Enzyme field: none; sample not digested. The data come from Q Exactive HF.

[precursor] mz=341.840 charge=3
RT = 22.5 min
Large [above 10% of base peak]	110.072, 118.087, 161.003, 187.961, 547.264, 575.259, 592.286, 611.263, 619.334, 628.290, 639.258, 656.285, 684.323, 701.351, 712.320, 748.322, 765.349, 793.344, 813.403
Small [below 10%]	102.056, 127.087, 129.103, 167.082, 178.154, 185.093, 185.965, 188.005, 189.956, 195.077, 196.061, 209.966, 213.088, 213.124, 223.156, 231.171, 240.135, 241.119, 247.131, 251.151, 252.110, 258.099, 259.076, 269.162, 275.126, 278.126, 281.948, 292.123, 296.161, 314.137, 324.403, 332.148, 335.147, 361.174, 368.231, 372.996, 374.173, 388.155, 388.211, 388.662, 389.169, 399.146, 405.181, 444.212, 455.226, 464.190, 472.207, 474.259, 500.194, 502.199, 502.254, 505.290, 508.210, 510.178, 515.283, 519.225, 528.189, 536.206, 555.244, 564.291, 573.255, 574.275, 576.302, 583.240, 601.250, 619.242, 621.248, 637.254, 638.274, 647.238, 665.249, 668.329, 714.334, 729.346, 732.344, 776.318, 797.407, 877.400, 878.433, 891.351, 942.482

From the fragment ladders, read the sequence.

The 3+ precursor at m/z 341.840 corresponds to a neutral mass of 1022.498 Da.

y ladder as read from the C-terminus, with water plus a proton (19.018) as the base:
y1 118.087: +99.069 = V
y2 231.171: +113.084 = L/I
y3 368.231: +137.060 = H
y4 505.290: +137.059 = H
y(n) 619.334: +114.044 = a gap consistent with N, or G + G
MH+ exceeds the last y ion by 404.17, corresponding to an unresolved gap

b ladder, read from the N-terminal end, beginning with a proton (1.007):
b(n) 405.181: +404.174 = an unresolved gap
b(n) 519.225: +114.044 = a gap consistent with N, or G + G
b(n) 656.285: +137.060 = H
b(n) 793.344: +137.059 = H
Final b -> MH+ less water: 212.15 = a gap, perhaps L/I + V

Together the steps give [404.174][114.044]HHLV, with each open stretch written as its mass. Read L as L or I.

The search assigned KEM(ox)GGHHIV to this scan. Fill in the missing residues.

- KEM(ox): calculated 404.173, observed 404.174
- GG: calculated 114.043, observed 114.044
Peptide mass: 1022.497 Da (calculated).

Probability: 0.99
What each peak is:
118.087  y1
231.171  y2
368.231  y3
505.290  y4
619.334  y6
405.181  b3
519.225  b5
656.285  b6
793.344  b7
877.400  y8-H2O
240.135  b2-H2O
241.119  b2-NH3
388.155  b3-NH3
455.226  b5-CH4SO
502.199  b5-NH3
592.286  b6-CH4SO
638.274  b6-H2O
639.258  b6-NH3
729.346  b7-CH4SO
776.318  b7-NH3
388.662  b7-NH3^2
628.290  a6
765.349  a7
252.110  internal-GGH
332.148  internal-GHH
388.211  internal-HHI
389.169  internal-GGHH
399.146  internal-M(ox)GGH
102.056  immonium E
110.072  immonium H